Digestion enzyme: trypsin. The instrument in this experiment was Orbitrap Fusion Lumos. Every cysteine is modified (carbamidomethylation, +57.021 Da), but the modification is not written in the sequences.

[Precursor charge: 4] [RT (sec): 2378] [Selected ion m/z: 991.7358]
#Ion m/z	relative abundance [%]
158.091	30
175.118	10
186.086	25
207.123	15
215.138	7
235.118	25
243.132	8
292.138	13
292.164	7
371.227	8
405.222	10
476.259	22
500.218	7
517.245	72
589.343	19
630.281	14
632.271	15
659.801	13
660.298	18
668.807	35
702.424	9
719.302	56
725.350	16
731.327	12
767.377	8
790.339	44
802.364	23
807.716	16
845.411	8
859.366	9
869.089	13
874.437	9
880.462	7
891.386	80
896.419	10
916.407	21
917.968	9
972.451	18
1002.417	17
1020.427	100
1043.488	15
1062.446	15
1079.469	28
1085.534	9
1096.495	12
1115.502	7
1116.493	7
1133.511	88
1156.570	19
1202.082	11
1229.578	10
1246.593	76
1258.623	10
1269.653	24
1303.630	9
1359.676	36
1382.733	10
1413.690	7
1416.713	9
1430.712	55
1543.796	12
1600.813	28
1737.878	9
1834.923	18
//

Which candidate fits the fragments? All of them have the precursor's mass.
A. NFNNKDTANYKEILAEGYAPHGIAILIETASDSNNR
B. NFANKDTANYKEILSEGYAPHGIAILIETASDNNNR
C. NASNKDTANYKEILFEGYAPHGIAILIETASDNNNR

Answer: C
Matches (b and y ions) = 3 for A, 19 for B and 27 for C.

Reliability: near certain, 99%
Annotated peaks: {"175.118": "y1", "517.245": "y4", "632.271": "y5", "719.302": "y6", "790.339": "y7", "891.386": "y8", "1020.427": "y9", "1133.511": "y10", "1246.593": "y11", "1359.676": "y12", "1430.712": "y13", "1543.796": "y14", "1600.813": "y15", "1737.878": "y16", "1834.923": "y17", "917.968": "y17^2", "186.086": "b2", "630.281": "b6", "731.327": "b7", "802.364": "b8", "916.407": "b9", "1079.469": "b10", "668.807": "b12^2", "725.350": "b13^2", "807.716": "b22^3", "845.411": "b23^3", "869.089": "b24^3", "500.218": "y4-NH3", "1002.417": "y9-H2O", "1115.502": "y10-H2O", "1116.493": "y10-NH3", "1229.578": "y11-NH3", "1413.690": "y13-NH3", "1062.446": "b10-NH3", "659.801": "b12-H2O^2", "660.298": "b12-NH3^2", "158.091": "a2", "207.123": "int PH-CO", "215.138": "int EI-CO", "235.118": "int PH", "243.132": "int EI", "292.138": "int PHG", "292.164": "int YK", "371.227": "int KEI", "405.222": "int PHGI", "476.259": "int PHGIA", "589.343": "int PHGIAI"}